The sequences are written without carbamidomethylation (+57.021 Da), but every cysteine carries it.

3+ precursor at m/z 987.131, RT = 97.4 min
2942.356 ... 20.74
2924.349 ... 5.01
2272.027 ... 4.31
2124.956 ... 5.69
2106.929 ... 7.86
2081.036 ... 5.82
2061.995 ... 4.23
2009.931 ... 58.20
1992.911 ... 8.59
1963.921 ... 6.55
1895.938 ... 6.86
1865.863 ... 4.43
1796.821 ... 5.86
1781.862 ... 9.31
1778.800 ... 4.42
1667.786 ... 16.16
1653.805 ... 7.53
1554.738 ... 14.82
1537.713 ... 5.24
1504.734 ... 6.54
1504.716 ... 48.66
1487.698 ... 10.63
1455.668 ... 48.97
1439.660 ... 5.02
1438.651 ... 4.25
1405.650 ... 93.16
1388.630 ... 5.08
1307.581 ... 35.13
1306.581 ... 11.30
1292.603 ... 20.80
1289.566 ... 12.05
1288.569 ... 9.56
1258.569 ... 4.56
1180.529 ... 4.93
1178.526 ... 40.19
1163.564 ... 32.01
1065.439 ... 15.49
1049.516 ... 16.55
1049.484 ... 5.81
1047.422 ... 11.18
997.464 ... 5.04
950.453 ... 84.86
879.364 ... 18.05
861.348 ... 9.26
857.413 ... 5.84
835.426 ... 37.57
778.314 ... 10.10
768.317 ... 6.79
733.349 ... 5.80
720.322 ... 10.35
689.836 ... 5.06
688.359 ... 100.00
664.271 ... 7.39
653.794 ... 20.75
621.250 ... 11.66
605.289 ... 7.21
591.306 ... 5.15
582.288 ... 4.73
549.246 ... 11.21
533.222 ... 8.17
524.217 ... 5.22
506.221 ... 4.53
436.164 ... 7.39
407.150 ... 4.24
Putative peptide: FCQLDNTWLQVVYENVDFPTSDIR (very strong)
Mods: only the fixed ones; Molecular formula: C133H195N33O42S; Measured neutral mass: 2958.371 Da; Residues the ladder does not order: F1-Q3, T20-R24
Fragment matches: 591.306 -> y5+ | 688.359 -> y6+ | 835.426 -> y7+ | 950.453 -> y8+ | 1049.516 -> y9+ | 1163.564 -> y10+ | 582.288 -> y10++ | 1292.603 -> y11+ | 1455.668 -> y12+ | 1554.738 -> y13+ | 1653.805 -> y14+ | 1781.862 -> y15+ | 2081.036 -> y17+ | 436.164 -> b3+ | 549.246 -> b4+ | 664.271 -> b5+ | 778.314 -> b6+ | 879.364 -> b7+ | 1065.439 -> b8+ | 1178.526 -> b9+ | 1306.581 -> b10+ | 1405.650 -> b11+ | 1667.786 -> b13+ | 1796.821 -> b14+ | 2009.931 -> b16+ | 2124.956 -> b17+ | 2272.027 -> b18+ | 1438.651 -> y12-NH3+ | 1537.713 -> y13-NH3+ | 861.348 -> b7-H2O+ | 1047.422 -> b8-H2O+ | 1288.569 -> b10-H2O+ | 1289.566 -> b10-NH3+ | 1388.630 -> b11-NH3+ | 1487.698 -> b12-NH3+ | 1778.800 -> b14-H2O+ | 1992.911 -> b16-NH3+ | 506.221 -> VYEN internal | 1439.660 -> y12-NH3+ M+1

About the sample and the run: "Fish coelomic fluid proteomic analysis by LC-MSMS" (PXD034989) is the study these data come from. Peptides were generated by digestion with trypsin. Instrument: timsTOF Pro.